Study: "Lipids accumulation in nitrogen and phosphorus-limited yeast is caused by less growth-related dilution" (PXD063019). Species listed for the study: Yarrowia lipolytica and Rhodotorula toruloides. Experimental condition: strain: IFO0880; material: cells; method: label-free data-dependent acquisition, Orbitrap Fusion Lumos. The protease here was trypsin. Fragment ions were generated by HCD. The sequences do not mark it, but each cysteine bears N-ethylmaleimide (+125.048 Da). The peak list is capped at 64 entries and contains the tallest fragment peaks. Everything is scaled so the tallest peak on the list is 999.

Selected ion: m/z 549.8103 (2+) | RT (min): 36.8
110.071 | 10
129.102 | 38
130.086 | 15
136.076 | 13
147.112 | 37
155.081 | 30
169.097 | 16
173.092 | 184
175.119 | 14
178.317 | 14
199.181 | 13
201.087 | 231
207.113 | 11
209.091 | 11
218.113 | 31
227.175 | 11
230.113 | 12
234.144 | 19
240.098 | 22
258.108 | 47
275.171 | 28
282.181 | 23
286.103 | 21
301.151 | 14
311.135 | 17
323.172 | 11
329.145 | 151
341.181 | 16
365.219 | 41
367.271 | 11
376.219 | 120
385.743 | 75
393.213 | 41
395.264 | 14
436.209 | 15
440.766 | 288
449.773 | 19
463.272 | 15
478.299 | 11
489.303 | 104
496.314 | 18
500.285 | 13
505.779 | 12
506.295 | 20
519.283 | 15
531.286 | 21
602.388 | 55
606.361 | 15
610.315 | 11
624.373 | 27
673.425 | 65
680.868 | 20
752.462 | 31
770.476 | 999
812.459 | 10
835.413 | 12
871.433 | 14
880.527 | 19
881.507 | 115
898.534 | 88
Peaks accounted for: 147.11 = y(1)+; 275.17 = y(2)+; 376.22 = y(3)+; 489.30 = y(4)+; 602.39 = y(5)+; 673.43 = y(6)+; 770.48 = y(7)+; 385.74 = y(7)++; 898.53 = y(8)+; 449.77 = y(8)++; 201.09 = b(2)+; 329.15 = b(3)+; 610.32 = b(6)+; 129.10 = y(1)-H2O+; 130.09 = y(1)-NH3+; 752.46 = y(7)-H2O+; 880.53 = y(8)-H2O+; 881.51 = y(8)-NH3+; 440.77 = y(8)-H2O++; 505.78 = y(9)-NH3++; 311.14 = b(3)-H2O+; 173.09 = a(2)+; 301.15 = a(3)+; 169.10 = internal PA; 199.18 = internal LL-CO; 227.18 = internal LL; 230.11 = internal TQ; 240.10 = internal EQ-H2O; 258.11 = internal EQ; 282.18 = internal PAL; 395.26 = internal PALL; 496.31 = internal PALLT; 624.37 = internal PALLTQ
Ranking: {"AEQPALLTQK": "99%"}
Modifications: none; Molecular formula: C48H83N13O16; Intensity explained: 86%; Observed mass: 1097.606 Da